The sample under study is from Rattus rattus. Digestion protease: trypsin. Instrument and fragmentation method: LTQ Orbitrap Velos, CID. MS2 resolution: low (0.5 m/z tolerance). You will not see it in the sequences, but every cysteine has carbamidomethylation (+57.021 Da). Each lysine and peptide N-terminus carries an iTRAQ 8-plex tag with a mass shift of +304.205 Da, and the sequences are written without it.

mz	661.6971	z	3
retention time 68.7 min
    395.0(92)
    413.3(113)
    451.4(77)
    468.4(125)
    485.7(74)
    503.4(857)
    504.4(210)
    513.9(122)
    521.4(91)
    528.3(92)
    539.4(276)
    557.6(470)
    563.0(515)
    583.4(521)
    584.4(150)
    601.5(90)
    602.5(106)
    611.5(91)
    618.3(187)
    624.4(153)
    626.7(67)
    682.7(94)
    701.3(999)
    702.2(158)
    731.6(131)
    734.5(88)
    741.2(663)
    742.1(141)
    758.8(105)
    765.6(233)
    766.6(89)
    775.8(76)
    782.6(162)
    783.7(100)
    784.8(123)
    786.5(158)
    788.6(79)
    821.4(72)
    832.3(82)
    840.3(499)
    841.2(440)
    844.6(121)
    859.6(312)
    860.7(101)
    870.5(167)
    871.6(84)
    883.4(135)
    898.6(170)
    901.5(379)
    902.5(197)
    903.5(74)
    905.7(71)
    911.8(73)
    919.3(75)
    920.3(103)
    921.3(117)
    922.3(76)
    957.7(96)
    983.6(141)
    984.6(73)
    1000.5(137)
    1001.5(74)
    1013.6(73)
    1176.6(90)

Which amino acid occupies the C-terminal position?
That is arginine (R).

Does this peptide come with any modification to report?
No.

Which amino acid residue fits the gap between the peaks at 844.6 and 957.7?
Peak-to-peak difference 113.1; matches leucine or isoleucine (L/I), residue mass 113.1.

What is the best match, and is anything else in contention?
1. YDTADRILIDSIQR [99%]

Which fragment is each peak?
b1 468.4, y4 503.4, y4 13C 504.4, b6++ 513.9, y9++ 557.6, b2 583.4, b2 13C 584.4, y5 618.3, y12++ 701.3, y6 731.6, b10++ 741.2, y13++ 758.8, b11++ 784.8, b12-H2O++ 832.3, y7 844.6, b5 870.5, b5 13C 871.6, y8 957.7

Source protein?
Endoplasmic reticulum metallopeptidase 1 (Ermp1, Q6UPR8, Rattus norvegicus), residues 351 to 364; it is shared, with other genes numbering 1.

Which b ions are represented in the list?
b1, b2, b5, b6, b10 and b11.

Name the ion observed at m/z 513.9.
The signal at m/z 513.9 corresponds to b6++, namely the first 6 residues (YDTADR), charge 2+.